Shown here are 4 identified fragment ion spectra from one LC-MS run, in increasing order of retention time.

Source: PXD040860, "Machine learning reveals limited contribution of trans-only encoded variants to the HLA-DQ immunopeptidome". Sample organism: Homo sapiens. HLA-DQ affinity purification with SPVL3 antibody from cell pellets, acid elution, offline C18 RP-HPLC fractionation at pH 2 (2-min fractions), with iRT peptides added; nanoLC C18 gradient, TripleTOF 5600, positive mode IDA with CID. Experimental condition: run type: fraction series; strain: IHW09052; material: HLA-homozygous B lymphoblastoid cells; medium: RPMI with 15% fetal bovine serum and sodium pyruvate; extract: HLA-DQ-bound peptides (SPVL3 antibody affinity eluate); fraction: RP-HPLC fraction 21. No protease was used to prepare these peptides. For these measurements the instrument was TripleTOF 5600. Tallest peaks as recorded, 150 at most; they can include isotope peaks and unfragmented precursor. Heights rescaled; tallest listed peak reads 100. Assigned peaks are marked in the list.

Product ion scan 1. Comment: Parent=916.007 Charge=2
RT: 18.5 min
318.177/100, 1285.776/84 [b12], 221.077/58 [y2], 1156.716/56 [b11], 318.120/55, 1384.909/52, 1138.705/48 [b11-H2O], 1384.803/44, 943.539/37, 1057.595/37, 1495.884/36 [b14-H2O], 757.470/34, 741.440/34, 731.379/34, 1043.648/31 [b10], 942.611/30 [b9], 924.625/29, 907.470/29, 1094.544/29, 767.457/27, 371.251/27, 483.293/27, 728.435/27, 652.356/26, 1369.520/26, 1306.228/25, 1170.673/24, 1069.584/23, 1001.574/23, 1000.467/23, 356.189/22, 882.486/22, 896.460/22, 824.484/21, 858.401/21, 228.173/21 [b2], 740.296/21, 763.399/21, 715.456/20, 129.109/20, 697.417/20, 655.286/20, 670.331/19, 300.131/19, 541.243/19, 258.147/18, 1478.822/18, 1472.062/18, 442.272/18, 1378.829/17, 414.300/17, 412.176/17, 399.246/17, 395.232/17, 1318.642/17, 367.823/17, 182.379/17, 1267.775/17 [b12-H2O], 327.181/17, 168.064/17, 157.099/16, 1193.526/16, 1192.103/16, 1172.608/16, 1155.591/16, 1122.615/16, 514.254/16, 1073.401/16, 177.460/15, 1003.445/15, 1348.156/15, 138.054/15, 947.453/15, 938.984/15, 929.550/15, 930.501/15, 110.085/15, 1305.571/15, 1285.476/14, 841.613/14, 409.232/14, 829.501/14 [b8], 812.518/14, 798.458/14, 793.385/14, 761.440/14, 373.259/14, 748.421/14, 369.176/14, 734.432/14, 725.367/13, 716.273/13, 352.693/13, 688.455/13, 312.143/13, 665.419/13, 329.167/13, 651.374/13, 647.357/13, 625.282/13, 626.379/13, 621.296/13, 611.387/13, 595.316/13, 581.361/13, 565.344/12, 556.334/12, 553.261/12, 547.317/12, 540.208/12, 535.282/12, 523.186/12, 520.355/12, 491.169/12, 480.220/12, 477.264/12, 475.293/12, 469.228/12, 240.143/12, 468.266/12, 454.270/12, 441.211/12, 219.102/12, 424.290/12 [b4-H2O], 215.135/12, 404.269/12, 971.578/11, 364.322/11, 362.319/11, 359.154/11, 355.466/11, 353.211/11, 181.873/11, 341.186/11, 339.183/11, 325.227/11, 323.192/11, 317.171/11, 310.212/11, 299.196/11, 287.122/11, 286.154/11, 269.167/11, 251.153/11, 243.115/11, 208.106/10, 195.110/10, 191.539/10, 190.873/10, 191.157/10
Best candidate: VKTLTGKTITLEVEPSD
Estimated confidence: 90%
Matched intensity: 14%
Cleavages seen: 7 of 16
Residues whose order the peaks leave open: V1-K2, T3-T8, V13-P15, S16-D17

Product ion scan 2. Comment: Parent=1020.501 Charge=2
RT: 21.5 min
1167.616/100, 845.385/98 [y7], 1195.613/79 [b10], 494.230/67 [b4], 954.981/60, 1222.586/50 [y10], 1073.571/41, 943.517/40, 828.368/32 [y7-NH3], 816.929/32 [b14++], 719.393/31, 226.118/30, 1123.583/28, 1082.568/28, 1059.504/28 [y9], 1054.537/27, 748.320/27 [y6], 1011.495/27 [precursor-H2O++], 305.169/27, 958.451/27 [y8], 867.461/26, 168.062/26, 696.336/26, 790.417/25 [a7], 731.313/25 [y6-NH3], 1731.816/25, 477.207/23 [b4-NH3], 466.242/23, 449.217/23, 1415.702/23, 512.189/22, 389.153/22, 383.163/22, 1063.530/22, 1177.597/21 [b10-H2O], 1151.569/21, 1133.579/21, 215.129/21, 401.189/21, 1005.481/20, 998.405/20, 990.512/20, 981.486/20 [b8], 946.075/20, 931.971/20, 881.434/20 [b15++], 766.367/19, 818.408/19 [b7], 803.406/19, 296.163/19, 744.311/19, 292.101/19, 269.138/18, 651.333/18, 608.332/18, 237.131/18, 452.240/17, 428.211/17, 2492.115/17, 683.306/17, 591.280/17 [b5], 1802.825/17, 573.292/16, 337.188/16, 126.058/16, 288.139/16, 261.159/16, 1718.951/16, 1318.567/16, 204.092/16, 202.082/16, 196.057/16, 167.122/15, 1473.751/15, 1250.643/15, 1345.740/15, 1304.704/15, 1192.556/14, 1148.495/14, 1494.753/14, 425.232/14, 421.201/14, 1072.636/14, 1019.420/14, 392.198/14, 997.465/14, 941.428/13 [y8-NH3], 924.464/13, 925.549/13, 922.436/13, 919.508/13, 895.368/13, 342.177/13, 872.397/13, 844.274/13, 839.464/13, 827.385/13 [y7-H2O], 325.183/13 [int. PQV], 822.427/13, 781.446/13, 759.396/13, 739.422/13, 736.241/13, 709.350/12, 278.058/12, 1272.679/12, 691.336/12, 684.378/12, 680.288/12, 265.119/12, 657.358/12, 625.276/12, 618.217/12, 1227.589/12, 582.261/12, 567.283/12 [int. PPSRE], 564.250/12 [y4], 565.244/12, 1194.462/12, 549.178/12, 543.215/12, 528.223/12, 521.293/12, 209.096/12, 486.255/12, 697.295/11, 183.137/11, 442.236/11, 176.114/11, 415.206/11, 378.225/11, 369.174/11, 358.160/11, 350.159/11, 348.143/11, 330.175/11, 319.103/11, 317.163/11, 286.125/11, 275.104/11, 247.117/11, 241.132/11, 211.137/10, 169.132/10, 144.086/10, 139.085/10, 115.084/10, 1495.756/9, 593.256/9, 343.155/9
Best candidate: (-17.03)-QPREPQVYTLPPSREEM
Estimated confidence: 99%
Matched intensity: 25%
Cleavages seen: 10 of 16
Residues whose order the peaks leave open: Q1-E4, Q6-V7, P12-S13, E16-M17

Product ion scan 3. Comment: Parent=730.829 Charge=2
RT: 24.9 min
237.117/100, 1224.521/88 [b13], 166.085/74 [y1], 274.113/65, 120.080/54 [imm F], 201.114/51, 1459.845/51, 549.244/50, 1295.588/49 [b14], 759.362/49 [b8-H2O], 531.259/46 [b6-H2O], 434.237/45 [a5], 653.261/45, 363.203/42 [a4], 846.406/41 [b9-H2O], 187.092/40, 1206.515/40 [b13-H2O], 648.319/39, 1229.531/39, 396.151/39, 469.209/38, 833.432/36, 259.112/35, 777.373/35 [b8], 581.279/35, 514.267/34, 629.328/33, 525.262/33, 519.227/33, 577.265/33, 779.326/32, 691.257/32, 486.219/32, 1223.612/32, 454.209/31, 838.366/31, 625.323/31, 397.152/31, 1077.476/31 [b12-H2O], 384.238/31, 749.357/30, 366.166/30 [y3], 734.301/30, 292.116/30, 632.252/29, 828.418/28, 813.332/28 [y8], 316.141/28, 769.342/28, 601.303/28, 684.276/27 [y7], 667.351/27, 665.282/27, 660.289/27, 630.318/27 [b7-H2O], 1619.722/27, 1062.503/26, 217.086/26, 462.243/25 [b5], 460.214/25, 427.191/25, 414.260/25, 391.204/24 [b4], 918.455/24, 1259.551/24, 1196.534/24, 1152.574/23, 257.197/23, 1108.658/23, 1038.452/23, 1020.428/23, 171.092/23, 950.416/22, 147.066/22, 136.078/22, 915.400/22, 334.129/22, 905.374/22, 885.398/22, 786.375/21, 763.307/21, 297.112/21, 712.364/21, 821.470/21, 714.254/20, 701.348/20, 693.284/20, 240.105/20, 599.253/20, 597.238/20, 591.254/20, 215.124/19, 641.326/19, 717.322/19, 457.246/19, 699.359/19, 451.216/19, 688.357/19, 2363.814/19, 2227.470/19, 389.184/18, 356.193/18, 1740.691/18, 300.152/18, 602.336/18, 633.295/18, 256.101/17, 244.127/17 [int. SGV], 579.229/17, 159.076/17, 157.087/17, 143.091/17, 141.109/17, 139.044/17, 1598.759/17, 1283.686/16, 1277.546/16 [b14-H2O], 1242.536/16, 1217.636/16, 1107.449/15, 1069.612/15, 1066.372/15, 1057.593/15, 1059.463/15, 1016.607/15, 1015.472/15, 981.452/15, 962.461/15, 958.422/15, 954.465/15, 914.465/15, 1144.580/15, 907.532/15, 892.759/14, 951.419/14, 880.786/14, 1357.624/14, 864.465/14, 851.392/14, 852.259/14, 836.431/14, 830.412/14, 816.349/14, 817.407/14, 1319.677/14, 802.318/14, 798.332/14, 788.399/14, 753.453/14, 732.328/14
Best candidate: FSGVASVESSSGEAF
Estimated confidence: 99%
Matched intensity: 20%
Cleavages seen: 7 of 14
From protein: Alpha-2-HS-glycoprotein (AHSG, P12763)
Location: 315-329
Organism: Bos taurus
Residues whose order the peaks leave open: F1-V4, S6-V7, S9-G12

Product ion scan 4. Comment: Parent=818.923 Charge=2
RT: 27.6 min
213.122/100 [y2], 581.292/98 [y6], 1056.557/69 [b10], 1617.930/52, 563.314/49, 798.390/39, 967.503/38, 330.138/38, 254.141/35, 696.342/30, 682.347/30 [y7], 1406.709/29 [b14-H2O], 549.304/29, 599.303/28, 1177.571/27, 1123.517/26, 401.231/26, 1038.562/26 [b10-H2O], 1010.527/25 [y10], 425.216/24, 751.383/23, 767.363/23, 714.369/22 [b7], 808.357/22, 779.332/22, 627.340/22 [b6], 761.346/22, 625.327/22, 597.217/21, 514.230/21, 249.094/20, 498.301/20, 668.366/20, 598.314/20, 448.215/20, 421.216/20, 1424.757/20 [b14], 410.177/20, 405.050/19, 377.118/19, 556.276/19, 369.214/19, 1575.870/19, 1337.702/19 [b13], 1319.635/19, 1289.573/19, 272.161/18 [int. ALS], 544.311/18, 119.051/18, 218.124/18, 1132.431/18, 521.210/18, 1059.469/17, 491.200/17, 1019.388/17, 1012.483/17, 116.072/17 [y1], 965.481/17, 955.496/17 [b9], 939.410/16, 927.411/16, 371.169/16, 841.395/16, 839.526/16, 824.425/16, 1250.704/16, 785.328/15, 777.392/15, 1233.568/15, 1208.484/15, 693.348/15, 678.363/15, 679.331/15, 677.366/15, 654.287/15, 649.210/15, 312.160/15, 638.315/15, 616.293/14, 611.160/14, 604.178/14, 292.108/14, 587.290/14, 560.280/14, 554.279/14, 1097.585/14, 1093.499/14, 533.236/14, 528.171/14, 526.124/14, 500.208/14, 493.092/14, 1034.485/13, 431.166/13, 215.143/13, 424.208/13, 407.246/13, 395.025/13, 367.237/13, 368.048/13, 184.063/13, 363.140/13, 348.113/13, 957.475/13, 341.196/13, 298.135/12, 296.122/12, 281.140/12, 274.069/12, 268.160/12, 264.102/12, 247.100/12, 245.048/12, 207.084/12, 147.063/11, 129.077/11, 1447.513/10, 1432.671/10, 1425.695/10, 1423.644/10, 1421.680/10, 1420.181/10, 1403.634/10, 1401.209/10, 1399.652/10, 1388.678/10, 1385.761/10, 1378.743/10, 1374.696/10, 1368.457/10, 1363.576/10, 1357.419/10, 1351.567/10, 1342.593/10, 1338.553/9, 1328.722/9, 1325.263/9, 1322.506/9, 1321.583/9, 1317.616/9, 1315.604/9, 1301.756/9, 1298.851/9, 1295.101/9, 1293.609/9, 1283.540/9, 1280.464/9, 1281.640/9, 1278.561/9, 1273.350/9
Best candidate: ALEEALSIQTPPSSPP
Estimated confidence: 90%
Matched intensity: 19%
Cleavages seen: 7 of 15
From protein: TNFAIP3-interacting protein 1 (TNIP1, Q15025)
Location: 422-437
Organism: Homo sapiens
Residues whose order the peaks leave open: A1-L6, I8-Q9, P11-S13